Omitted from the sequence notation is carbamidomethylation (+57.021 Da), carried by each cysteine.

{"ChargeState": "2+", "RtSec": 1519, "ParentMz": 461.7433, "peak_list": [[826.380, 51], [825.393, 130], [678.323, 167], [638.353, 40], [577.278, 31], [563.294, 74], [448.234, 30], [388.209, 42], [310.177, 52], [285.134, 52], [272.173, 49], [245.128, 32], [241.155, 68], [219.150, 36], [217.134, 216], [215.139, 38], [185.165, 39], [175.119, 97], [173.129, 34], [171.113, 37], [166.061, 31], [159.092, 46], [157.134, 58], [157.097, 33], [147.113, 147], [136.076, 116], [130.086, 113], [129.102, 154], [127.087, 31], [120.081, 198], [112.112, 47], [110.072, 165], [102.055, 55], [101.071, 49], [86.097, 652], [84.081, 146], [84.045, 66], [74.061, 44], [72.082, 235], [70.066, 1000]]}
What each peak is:
imm(T): 74.061
imm(K-NH3): 84.081
imm(H): 110.072
imm(F): 120.081
y(1)-H2O: 129.102
y(1)-NH3: 130.086
y(1): 147.113
b(2): 285.134
y(7)++: 388.209
y(6): 638.353
Sequences that fit:
* FHATFATK [55%]

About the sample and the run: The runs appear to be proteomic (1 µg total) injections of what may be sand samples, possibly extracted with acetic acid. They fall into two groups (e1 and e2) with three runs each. Cleavage enzyme: trypsin. Peptide fragmentation: HCD.